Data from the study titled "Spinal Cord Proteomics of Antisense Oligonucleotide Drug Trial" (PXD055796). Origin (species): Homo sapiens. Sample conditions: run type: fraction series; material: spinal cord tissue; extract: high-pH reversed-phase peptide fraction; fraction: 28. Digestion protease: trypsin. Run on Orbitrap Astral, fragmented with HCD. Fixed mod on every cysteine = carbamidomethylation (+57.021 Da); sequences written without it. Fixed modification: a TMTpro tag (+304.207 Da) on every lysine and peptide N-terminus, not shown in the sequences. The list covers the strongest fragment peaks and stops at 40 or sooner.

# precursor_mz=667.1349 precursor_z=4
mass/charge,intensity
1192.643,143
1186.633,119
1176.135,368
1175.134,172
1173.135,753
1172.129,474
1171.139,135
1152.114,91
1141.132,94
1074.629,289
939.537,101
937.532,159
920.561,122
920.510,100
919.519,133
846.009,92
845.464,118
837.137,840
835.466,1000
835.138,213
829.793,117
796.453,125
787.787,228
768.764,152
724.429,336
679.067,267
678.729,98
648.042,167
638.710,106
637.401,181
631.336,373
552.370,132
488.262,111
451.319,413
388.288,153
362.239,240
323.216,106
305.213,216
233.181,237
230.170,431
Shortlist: {"GPGDSTRPSKPGPVSWK": "99%"}
Mods: only the fixed ones
Elemental formula: C101[13C]21H196N26[15N]6O33
Mass error: -2.4 ppm
Share of listed intensity explained: 32%
Backbone bonds with an ion: 8 of 16
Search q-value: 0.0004
From protein: Protein SCO1 homolog, mitochondrial (SCO1, O75880)
Location: 80-96
Neutral mass: 2664.510 Da
Order not fixed by the main ion series: P2-D4, S5-R7, P8-K10, P11-G12, P13-V14
Labelled peaks: whole tag at 305.213; b1 at 362.239; y1 at 451.319; b7^2 at 488.262; b4 at 631.336; y2 at 637.401; b14^3 at 648.042; y13^3 at 679.067; y3 at 724.429; y16^3 at 768.764; b10^2 at 796.453; y10^2 at 846.009; y5 at 920.561; y7 at 1074.629